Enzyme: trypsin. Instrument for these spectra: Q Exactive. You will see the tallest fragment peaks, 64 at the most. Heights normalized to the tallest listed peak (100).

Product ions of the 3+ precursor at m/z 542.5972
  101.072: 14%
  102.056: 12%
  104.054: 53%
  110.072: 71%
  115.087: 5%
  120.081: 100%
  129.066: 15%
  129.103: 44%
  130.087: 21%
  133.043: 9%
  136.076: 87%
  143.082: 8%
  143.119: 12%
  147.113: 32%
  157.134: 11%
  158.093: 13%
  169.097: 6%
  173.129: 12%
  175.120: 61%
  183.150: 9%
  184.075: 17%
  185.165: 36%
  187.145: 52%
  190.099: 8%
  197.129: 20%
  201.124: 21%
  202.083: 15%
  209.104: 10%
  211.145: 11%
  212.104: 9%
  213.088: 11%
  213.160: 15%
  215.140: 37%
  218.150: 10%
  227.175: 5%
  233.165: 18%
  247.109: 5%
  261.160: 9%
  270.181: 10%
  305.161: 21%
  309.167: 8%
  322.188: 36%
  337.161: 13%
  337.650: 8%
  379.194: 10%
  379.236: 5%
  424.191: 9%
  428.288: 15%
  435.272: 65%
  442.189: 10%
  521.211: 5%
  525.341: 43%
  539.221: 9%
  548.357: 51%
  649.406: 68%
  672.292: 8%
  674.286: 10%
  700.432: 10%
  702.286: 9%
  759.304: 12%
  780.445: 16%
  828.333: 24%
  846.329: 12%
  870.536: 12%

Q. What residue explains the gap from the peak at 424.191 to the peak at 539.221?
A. For a gap of 115.030, the match is aspartate (D), with residue mass 115.027.

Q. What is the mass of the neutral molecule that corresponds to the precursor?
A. The expression (m/z − 1.00728) × 3 evaluates to 1624.770 Da.

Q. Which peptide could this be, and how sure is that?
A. {"AGAHSDYGSMTLLFR": 0.99}

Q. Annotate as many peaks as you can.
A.
120.081,Imm-F
136.076,Imm-Y
110.072,Imm-H
649.406,y5
435.272,y3
175.120,y1
104.054,Imm-M
187.145,int(TL-CO)
548.357,y4
215.140,int(TL)
322.188,y2
828.333,b9-H2O
305.161,y2-NH3
197.129,int(TL-H2O)
233.165,int(LF-CO)
780.445,y6
129.066,b2
101.072,a2
158.093,y1-NH3
337.161,b4
759.304,b8
209.104,int(AH)
674.286,a7
702.286,b7
539.221,b6
424.191,b5
261.160,int(LF)
309.167,a4
521.211,b6-H2O
227.175,int(LL)